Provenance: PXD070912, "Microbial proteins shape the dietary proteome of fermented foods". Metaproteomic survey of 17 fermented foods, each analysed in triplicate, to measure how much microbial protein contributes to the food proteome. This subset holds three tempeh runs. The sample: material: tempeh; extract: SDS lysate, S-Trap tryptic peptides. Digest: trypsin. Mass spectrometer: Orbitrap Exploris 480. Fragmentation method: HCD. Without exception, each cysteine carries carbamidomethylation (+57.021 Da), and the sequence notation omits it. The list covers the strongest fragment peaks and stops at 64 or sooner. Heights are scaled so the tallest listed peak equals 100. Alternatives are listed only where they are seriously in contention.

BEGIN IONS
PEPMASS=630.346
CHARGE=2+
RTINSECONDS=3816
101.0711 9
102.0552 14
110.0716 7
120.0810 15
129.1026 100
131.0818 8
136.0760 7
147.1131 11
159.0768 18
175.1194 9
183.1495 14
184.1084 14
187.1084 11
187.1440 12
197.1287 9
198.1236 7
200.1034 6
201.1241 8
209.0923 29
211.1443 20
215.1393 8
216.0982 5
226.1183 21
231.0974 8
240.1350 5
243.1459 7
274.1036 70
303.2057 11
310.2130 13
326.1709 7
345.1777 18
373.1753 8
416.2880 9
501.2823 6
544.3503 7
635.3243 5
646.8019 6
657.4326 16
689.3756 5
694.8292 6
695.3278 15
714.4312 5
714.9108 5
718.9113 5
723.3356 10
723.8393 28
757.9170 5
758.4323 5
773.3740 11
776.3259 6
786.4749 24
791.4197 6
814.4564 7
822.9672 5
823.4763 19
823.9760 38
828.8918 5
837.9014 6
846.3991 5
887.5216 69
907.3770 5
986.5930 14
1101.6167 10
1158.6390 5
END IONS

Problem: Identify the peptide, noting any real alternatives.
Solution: TGDVTELQIGVK [0.99]

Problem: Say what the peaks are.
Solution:
y1	147.1131
y3	303.2057
y4	416.2880
y5	544.3503
y6	657.4326
y7	786.4749
y8	887.5216
y9	986.5930
y10	1101.6167
y11	1158.6390
b2	159.0768
b3	274.1036
b4	373.1753
y1-H2O	129.1026
a2	131.0818
a4	345.1777
Imm-Q	101.0711
Imm-E	102.0552